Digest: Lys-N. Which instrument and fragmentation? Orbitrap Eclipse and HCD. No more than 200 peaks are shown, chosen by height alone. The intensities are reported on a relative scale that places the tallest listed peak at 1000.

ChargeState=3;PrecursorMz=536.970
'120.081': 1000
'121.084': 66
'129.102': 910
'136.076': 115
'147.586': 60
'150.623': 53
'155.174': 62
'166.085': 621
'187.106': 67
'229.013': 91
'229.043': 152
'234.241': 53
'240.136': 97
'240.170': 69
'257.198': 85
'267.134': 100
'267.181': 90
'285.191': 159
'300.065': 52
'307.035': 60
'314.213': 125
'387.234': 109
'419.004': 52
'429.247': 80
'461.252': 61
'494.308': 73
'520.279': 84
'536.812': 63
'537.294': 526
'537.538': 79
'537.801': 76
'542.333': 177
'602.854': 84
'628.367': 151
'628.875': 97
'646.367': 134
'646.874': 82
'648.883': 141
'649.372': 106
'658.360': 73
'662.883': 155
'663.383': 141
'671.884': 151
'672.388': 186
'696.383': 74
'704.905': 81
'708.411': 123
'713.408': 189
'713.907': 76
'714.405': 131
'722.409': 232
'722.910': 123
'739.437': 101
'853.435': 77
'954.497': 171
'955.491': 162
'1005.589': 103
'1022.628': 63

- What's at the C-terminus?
  Phenylalanine (F).

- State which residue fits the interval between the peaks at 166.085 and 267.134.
  Observed 101.049, residue mass 101.048, matched to threonine (T).

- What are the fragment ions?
  120.08 = F immonium, 121.08 = F immonium 13C, 129.10 = b2^2, 166.09 = y1, 240.17 = b2-NH3, 257.20 = b2, 267.13 = y2, 314.21 = b3, 429.25 = b4, 542.33 = b5, 628.37 = b11^2, 662.88 = b12-H2O^2, 663.38 = b12-H2O^2 13C, 671.88 = b12^2, 672.39 = b12^2 13C, 713.41 = b13-H2O^2, 713.91 = b13-H2O^2 13C, 714.41 = b13-H2O^2 13C2, 722.41 = b13^2, 722.91 = b13^2 13C, 739.44 = b7-NH3, 853.44 = y7, 954.50 = y8

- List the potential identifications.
  KKGDIITIRTESTF (99%)